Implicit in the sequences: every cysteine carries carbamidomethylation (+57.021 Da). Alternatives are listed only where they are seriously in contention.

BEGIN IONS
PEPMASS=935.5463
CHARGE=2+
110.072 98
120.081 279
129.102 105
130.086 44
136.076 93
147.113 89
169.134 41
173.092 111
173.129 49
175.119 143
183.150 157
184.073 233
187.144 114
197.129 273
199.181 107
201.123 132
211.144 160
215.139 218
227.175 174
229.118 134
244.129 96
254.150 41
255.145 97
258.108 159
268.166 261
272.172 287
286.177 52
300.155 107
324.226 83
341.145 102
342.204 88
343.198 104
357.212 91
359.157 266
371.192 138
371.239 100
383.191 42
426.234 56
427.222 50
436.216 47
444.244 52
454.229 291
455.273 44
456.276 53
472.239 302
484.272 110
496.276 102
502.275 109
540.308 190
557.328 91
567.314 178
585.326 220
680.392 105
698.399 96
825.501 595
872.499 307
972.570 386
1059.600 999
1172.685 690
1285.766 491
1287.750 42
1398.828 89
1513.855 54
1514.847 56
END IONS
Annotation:
y1 +R	175.119
y2 +P	272.172
y3 +V	371.239
y4 +M	502.275
y7 +PLL	825.501
y8 +F	972.570
y9 +S	1059.600
y10 +I	1172.685
y11 +L	1285.766
b2 +LT	215.139
b3 +A	286.177
b4 +A	357.212
b5 +D	472.239
b6 +I	585.326
b7 +L	698.399
y2-NH3	255.145
y4-H2O	484.272
b2-H2O	197.129
b3-H2O	268.166
b5-H2O	454.229
b6-H2O	567.314
b7-H2O	680.392
a2	187.144
a5	444.244
a6	557.328
TA internal	173.092
IS-CO internal	173.129
PL-CO internal	183.150
IL-CO internal	199.181
IS internal	201.123
PL internal	211.144
IL internal	227.175
DI internal	229.118
TAA internal	244.129
AAD internal	258.108
ADI internal	300.155
PLL internal	324.226
DIL internal	342.204
TAAD internal	359.157
AADI internal	371.192
immonium F	120.081
Call: LTAADILISFPLLMVPR [99%]
Modified residues: none | Precursor mass error: -0.9 ppm | Matched intensity: 81%

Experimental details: Material from Neurospora crassa was analysed. Recorded for this sample: strain: FGSC 2489; genotype: wild type; medium: Vogel's salts, pre-grown on 2% sucrose; treatment: glucomannodextrins; dose: 2 mM; time: 2 minute. Digestion: trypsin. Instrument used: Q Exactive.